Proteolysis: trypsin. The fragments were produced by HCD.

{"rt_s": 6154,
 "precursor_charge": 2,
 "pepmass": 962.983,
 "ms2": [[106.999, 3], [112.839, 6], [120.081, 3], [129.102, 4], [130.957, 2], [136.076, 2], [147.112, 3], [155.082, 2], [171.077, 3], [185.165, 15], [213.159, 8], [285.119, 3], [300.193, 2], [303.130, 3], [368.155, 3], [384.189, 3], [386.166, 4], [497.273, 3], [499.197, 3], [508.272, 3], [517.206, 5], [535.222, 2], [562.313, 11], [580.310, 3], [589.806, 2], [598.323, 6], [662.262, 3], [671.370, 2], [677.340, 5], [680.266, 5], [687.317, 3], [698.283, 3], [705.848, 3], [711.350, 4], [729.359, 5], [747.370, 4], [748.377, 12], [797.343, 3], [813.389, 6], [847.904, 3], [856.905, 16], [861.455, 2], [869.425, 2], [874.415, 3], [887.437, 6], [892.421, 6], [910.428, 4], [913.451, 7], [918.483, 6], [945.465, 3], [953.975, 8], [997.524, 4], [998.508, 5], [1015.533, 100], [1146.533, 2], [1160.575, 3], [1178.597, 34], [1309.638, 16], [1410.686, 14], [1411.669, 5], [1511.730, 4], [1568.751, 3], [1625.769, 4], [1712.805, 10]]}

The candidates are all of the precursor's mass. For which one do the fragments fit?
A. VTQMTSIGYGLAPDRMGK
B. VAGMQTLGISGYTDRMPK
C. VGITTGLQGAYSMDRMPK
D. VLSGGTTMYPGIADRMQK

Select D (VLSGGTTMYPGIADRMQK). Tally of matched b and y ions: 2 for A, 6 for B, 2 for C and 24 for D.

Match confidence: high, 99%
What each peak is: 129.102 = y1-H2O | 136.076 = imm. Y | 147.112 = y1 | 155.082 = PG internal | 185.165 = a2 | 213.159 = b2 | 300.193 = b3 | 303.130 = SGGT internal | 497.273 = b6-H2O | 508.272 = y9 2+ | 562.313 = y4 | 589.806 = y10 2+ | 598.323 = b7-H2O | 677.340 = y5 | 705.848 = y12 2+ | 729.359 = b8-H2O | 747.370 = b8 | 748.377 = y6 | 813.389 = y15 2+ | 847.904 = y16-H2O 2+ | 856.905 = y16 2+ | 861.455 = y7 | 892.421 = b9-H2O | 910.428 = b9 | 913.451 = y17 2+ | 918.483 = y8 | 953.975 = parent-H2O 2+ | 997.524 = y9-H2O | 998.508 = y9-NH3 | 1015.533 = y9 | 1160.575 = y10-H2O | 1178.597 = y10 | 1309.638 = y11 | 1410.686 = y12 | 1511.730 = y13 | 1568.751 = y14 | 1625.769 = y15 | 1712.805 = y16